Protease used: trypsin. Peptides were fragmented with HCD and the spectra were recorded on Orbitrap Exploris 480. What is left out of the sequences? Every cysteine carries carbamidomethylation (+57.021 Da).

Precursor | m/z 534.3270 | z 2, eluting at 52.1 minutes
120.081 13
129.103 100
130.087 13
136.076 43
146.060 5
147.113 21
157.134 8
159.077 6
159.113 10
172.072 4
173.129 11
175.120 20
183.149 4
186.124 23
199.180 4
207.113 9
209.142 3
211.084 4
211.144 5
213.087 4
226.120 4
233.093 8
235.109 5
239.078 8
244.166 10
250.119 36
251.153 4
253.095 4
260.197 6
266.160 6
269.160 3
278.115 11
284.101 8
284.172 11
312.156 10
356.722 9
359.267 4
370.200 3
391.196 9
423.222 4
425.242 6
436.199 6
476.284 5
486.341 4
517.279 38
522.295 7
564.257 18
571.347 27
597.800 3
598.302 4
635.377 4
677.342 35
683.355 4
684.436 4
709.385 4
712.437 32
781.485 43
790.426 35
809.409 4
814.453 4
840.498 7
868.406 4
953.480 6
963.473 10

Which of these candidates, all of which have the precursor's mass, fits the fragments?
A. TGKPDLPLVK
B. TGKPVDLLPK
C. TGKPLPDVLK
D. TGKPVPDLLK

C: TGKPLPDVLK. b and y ion matches: 6 for A, 5 for B, 8 for C and 5 for D.

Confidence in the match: 99%
Explained peaks:
* 129.103 = y1-H2O
* 130.087 = y1-NH3
* 147.113 = y1
* 159.077 = b2
* 260.197 = y2
* 269.160 = b3-H2O
* 359.267 = y3
* 571.347 = y5
* 684.436 = y6
* 709.385 = b7
* 781.485 = y7